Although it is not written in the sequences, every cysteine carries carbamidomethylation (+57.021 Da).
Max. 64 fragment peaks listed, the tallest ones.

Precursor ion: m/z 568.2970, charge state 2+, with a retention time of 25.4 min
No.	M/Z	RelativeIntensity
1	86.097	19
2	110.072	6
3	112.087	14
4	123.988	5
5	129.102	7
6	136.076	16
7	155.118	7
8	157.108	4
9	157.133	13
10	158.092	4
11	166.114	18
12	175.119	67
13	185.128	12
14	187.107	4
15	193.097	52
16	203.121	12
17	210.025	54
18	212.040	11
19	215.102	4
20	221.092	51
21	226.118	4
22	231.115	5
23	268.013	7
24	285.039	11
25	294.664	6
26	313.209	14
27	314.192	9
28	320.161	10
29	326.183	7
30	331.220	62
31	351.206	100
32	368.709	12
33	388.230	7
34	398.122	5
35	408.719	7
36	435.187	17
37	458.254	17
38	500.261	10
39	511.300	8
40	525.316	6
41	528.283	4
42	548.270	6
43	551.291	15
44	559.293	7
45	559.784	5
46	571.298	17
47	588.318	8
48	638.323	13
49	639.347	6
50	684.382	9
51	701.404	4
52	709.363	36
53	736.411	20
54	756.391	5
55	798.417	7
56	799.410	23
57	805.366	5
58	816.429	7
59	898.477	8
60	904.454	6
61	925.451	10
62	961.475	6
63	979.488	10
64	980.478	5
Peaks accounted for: 175.119 [y1], 331.220 [y2], 588.318 [y5], 294.664 [y5²⁺], 701.404 [y6], 351.206 [y6²⁺], 816.429 [y7], 408.719 [y7²⁺], 458.254 [y8²⁺], 221.092 [b2], 320.161 [b3], 435.187 [b4], 548.270 [b5], 805.366 [b8], 961.475 [b9], 157.108 [y1-H2O], 158.092 [y1-NH3], 313.209 [y2-H2O], 314.192 [y2-NH3], 500.261 [y4-NH3], 571.298 [y5-NH3], 684.382 [y6-NH3], 798.417 [y7-H2O], 799.410 [y7-NH3], 898.477 [y8-NH3], 193.097 [a2], 559.293 [parent-H2O²⁺], 559.784 [parent-NH3²⁺], 157.133 [internal LA-CO], 185.128 [internal LA], 187.107 [internal VD-CO], 215.102 [internal VD], 86.097 [Imm-L/I], 112.087 [Imm-R-NH3], 136.076 [Imm-Y]
What it could be:
1) GYVDLAADRR (99%)
Chemical formula: C48H78N16O16
Matched intensity: 66%
Protein match: Hydrolase (FRAAL3995, Q0RIN1)
Location: 40-49

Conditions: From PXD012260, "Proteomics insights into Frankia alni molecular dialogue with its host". The biological material was derived from Frankia alni ACN14a. Sample conditions: strain: ACN14a. The peptides come from proteins digested with trypsin. The mass spectrometer used for acquisition was Q Exactive.